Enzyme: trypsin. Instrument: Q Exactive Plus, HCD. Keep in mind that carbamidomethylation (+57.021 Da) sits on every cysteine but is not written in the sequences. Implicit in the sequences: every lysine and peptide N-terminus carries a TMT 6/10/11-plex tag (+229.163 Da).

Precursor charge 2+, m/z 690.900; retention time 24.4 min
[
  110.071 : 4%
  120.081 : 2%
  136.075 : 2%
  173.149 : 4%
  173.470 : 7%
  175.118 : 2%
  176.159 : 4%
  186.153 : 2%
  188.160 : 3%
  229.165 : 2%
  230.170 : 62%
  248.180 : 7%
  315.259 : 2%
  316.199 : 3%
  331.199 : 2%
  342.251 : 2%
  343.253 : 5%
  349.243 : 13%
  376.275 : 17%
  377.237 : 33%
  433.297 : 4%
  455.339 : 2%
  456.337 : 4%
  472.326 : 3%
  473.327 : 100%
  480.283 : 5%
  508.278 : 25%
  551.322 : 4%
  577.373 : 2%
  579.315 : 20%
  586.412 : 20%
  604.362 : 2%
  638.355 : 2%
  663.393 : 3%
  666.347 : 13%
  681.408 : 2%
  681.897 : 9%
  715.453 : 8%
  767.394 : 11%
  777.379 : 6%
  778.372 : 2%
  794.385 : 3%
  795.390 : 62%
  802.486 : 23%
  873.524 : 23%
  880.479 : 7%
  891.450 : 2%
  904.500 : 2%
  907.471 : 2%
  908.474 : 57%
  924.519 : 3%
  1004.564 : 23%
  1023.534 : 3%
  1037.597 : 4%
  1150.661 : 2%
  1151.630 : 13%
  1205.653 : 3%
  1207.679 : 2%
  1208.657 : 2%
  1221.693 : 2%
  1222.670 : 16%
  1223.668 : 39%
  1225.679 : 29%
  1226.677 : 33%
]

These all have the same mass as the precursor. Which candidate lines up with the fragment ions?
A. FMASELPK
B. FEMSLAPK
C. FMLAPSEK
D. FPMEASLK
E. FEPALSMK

Option A.

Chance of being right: 99%
Fragment annotation:
mz,ion
376.28,y1
473.33,y2
586.41,y3
715.45,y4
802.49,y5
873.52,y6
1004.56,y7
377.24,b1
508.28,b2
579.32,b3
666.35,b4
795.39,b5
908.47,b6
777.38,b5-H2O
349.24,a1
480.28,a2
551.32,a3
638.36,a4
767.39,a5
880.48,a6
681.90,parent-H2O(2+)
120.08,imm F
230.17,intact tag